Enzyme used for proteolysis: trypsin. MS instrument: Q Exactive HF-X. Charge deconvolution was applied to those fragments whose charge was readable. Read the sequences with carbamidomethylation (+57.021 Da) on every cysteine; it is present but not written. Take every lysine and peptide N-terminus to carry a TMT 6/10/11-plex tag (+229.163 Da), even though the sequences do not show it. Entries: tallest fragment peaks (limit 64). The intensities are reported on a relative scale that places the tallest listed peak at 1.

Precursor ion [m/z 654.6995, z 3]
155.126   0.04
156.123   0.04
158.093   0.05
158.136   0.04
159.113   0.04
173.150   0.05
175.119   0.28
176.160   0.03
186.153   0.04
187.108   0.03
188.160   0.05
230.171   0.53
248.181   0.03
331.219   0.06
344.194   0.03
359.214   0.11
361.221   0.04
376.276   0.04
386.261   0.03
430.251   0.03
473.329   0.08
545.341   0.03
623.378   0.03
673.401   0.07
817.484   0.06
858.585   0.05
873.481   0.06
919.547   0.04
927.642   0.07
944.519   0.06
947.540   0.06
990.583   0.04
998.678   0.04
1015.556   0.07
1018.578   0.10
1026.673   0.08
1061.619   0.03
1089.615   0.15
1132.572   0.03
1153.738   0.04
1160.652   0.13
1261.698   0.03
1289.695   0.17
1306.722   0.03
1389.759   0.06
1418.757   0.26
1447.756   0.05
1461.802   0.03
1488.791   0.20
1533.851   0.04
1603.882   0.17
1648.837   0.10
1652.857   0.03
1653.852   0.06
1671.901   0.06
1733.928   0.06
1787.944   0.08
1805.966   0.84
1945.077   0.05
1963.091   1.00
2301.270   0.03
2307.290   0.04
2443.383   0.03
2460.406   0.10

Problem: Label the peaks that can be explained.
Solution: 175.119 = y1 +R | 361.221 = y3 +SV | 545.341 = y5 +AI | 673.401 = y6 +Q | 873.481 = y8 +AE | 944.519 = y9 +A | 1015.556 = y10 +A | 1603.882 = y13 +ACK | 359.214 = b1 +E | 430.251 = b2 +A | 947.540 = b4 +CK | 1018.578 = b5 +A | 1089.615 = b6 +A | 1160.652 = b7 +A | 1289.695 = b8 +E | 1488.791 = b10 +QA | 158.093 = y1-NH3 | 344.194 = y3-NH3 | 331.219 = a1 | 919.547 = a4 | 990.583 = a5 | 1061.619 = a6 | 1261.698 = a8 | 230.171 = tag ion

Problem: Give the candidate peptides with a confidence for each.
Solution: EACKAAAEQAISVR (prob. 0.99)

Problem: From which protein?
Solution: Exosome complex component 10 (EXOSC10, Q01780), residues 755 to 768.

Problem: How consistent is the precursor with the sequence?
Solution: Error in ppm: -0.2 (calculated m/z 654.6996).

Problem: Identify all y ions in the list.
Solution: y1, y3, y5, y6, y8, y9, y10 and y13.

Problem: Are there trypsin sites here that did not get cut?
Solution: Total missed: 1 (after K4).